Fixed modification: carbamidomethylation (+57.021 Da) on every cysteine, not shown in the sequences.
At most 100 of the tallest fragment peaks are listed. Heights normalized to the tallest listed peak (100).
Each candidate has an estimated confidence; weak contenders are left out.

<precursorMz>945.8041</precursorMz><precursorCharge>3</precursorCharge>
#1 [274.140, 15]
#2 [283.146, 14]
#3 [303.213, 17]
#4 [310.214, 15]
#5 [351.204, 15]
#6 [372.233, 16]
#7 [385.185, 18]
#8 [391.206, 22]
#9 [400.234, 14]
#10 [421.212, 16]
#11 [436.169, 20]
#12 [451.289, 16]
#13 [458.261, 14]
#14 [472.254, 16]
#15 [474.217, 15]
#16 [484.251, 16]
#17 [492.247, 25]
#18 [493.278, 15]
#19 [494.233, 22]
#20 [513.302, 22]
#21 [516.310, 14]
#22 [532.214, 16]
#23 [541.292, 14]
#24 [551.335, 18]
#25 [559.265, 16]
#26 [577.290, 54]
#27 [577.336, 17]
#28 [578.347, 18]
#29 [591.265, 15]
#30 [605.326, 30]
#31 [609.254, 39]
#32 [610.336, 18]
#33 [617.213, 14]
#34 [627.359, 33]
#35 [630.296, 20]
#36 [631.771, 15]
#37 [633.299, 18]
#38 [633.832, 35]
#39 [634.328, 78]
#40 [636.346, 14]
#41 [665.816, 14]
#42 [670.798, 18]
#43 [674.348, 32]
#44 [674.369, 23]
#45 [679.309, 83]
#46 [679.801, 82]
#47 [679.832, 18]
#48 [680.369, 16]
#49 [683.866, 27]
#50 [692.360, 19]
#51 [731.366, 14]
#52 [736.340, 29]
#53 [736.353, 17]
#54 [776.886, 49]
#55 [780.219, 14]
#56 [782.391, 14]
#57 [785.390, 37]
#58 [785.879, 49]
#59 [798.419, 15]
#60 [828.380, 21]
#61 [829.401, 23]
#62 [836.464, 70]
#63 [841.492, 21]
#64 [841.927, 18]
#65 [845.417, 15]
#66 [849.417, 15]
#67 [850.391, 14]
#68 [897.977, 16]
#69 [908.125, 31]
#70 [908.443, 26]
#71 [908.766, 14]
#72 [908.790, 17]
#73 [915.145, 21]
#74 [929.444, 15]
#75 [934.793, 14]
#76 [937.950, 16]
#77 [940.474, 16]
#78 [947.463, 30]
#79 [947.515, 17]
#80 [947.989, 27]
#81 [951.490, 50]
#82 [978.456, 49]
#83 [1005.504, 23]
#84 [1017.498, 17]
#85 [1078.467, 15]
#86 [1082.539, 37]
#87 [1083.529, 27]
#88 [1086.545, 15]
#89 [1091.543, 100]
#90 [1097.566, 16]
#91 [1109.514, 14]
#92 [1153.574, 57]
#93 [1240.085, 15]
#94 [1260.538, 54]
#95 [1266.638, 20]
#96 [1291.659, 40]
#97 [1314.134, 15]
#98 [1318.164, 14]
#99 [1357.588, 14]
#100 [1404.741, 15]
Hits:
* IPFYGSYTESDPLVIAMDGVETFRK	very strong
PTMs: none; Chemical formula: C130H195N29O40S; Mass error: +2.4 ppm; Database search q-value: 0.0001; Observed mass: 2834.390 Da
Peaks accounted for:
836.464,y7
1153.574,y10
577.290,y10^2+
1260.538,b11
951.490,y8
1082.539,y9
633.832,y11^2+
674.348,y12-H2O^2+
828.380,b7
1266.638,y11
551.335,y4
303.213,y2
680.369,y5
310.214,int. PLV
929.444,b8
1357.588,b12

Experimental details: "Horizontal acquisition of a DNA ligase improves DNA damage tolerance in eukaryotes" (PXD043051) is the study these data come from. The sample was sourced from Adineta vaga. Sample details: material: whole animal soluble protein extract. Protease used: trypsin. Tandem mass spectra were obtained on timsTOF Pro.